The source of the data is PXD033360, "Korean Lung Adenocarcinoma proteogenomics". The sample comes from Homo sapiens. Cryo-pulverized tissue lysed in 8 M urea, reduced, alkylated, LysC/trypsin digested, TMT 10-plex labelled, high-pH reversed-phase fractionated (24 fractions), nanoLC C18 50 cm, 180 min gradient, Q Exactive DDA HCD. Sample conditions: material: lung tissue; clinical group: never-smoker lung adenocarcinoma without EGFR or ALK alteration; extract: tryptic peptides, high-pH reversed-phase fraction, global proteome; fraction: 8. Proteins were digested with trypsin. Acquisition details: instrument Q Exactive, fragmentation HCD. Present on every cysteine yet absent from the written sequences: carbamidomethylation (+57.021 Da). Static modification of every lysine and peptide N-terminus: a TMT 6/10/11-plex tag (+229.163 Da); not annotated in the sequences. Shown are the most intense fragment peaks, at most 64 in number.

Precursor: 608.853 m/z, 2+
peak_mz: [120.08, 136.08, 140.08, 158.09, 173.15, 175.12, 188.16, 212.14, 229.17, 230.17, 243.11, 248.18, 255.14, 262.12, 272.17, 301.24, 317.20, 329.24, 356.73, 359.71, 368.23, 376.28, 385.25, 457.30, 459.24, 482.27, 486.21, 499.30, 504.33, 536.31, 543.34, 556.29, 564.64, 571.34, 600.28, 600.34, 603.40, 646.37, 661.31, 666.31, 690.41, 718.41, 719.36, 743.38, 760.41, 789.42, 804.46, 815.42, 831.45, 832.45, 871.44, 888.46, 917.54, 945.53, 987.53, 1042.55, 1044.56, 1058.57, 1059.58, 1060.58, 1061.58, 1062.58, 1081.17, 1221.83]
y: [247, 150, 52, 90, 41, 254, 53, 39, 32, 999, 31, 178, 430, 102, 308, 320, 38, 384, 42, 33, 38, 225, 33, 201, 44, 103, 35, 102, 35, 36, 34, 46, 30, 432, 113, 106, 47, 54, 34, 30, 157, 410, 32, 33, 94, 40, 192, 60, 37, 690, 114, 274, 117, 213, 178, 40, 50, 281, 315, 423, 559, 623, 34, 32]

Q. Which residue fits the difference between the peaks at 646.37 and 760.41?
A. The spacing comes out at 114.04. That corresponds to asparagine (N), residue mass 114.04.

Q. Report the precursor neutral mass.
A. M = (m/z − 1.00728) × 2 = 1215.691 Da.

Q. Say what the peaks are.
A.
| m/z | ion |
|---|---|
| 175.12 | y1 |
| 272.17 | y2 |
| 385.25 | y3 |
| 499.30 | y4 |
| 646.37 | y5 |
| 760.41 | y6 |
| 888.46 | y7 |
| 329.24 | b1 |
| 457.30 | b2 |
| 571.34 | b3 |
| 718.41 | b4 |
| 832.45 | b5 |
| 945.53 | b6 |
| 158.09 | y1-NH3 |
| 255.14 | y2-NH3 |
| 368.23 | y3-NH3 |
| 482.27 | y4-NH3 |
| 743.38 | y6-NH3 |
| 871.44 | y7-NH3 |
| 815.42 | b5-NH3 |
| 301.24 | a1 |
| 543.34 | a3 |
| 690.41 | a4 |
| 804.46 | a5 |
| 917.54 | a6 |
| 600.34 | precursor-NH3++ |
| 243.11 | int QN |
| 262.12 | int NF |
| 120.08 | immonium F |
| 230.17 | tag ion |

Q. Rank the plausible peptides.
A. VQNFNLPR, probability 99%

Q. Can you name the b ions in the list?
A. b1, b2, b3, b4, b5 and b6.

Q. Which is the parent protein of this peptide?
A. Guanylate-binding protein 5 (GBP5, Q96PP8), residues 214 to 221.